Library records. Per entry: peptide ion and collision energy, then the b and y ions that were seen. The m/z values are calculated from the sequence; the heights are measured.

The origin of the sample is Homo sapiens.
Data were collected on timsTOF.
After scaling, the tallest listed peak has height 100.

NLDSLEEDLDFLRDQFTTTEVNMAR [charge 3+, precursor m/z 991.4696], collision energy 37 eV
228.134=51 b2
343.161=41 b3
430.193=52 b4
543.277=56 b5
590.308=39 y5
672.320=47 b6
719.350=96 y6
780.881=74 b13(2+)
784.878=70 y13(2+)
801.362=39 b7
820.398=21 y7
841.420=66 y14(2+)
902.423=75 b15(2+)
914.954=89 y15(2+)
916.389=48 b8
921.446=24 y8
972.468=28 y16(2+)
975.958=78 b16(2+)
1022.494=56 y9
1026.481=64 b17(2+)
1029.010=64 y17(2+)
1029.474=39 b9
1077.005=57 b18(2+)
1086.523=92 y18(2+)
1127.529=41 b19(2+)
1151.044=73 y19(2+)
1169.562=29 y10
1215.566=56 y20(2+)
1241.585=56 b21(2+)
1315.624=40 y22(2+)
1373.137=42 y23(2+)
1404.653=100 b12

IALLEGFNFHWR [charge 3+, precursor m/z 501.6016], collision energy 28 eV
298.213=36 b3
361.198=27 y2
453.722=100 y6(2+)
482.233=95 y7(2+)
498.257=46 y3
546.754=83 y8(2+)
603.296=33 y9(2+)
645.326=34 y4
659.838=57 y10(2+)
695.357=60 y11(2+)
759.369=28 y5
906.437=17 y6
963.458=33 y7
1092.501=42 y8
1205.585=45 y9

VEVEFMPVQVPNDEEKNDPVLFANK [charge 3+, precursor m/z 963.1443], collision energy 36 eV
229.118=30 b2
328.187=37 b3
332.193=33 y3
457.229=30 b4
479.261=10 y4
592.345=12 y5
604.298=19 b5
702.362=20 y12(2+)
735.338=100 b6
788.466=20 y7
832.391=29 b7
865.423=25 y15(2+)
914.957=21 y16(2+)
931.459=14 b8
935.948=30 b16(2+)
978.987=23 y17(2+)
1017.536=25 y9
1028.521=22 y18(2+)
1050.483=18 b18(2+)
1059.518=15 b9
1077.047=82 y19(2+)
1099.010=17 b19(2+)
1142.568=37 y20(2+)
1145.631=16 y10
1148.544=9 b20(2+)
1158.586=10 b10
1216.102=18 y21(2+)
1280.623=16 y22(2+)
1330.157=12 y23(2+)

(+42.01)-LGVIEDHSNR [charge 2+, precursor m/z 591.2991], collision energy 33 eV
213.123=15 b2
312.192=34 b3
376.194=41 y3
425.276=22 b4
513.253=50 y4
628.280=48 y5
757.322=100 y6
806.404=12 b7
870.406=57 y7
893.436=15 b8
969.475=13 y8
1026.496=40 y9

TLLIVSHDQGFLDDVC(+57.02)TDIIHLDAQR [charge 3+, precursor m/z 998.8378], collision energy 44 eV
328.223=83 b3
370.196=27 y6(2+)
374.215=100 y3
426.738=43 y7(2+)
441.307=57 b4
483.280=73 y8(2+)
489.242=28 y4
540.376=31 b5
591.317=57 y10(2+)
602.326=53 y5
606.325=70 b11(2+)
627.408=36 b6
662.867=40 b12(2+)
671.333=88 y11(2+)
739.385=69 y6
764.466=26 b7
777.894=58 b14(2+)
778.380=42 y13(2+)
835.894=39 y14(2+)
852.469=31 y7
879.493=63 b8
892.436=61 y15(2+)
965.553=64 y8
994.481=69 y17(2+)
1007.552=61 b9
1015.480=45 b18(2+)
1072.022=43 b19(2+)
1080.580=17 y9
1181.627=33 y10
1184.553=40 y20(2+)
1228.069=55 y21(2+)
1277.603=21 y22(2+)
1324.726=16 b12
1334.145=17 y23(2+)
1341.658=60 y11
1554.780=20 b14
1653.848=17 b15

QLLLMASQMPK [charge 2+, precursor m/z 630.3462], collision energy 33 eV
242.150=88 b2
355.234=52 b3
375.206=29 y3
468.318=42 b4
599.359=60 b5
792.374=100 y7
905.458=66 y8
1018.542=36 y9

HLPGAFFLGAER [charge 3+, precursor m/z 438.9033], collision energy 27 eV
251.150=100 b2
375.199=16 y3
405.224=32 b4
432.220=97 y4
476.262=38 b5
545.304=76 y5
623.330=11 b6
692.373=45 y6
770.398=32 b7
839.441=26 y7
910.478=16 y8
967.500=29 y9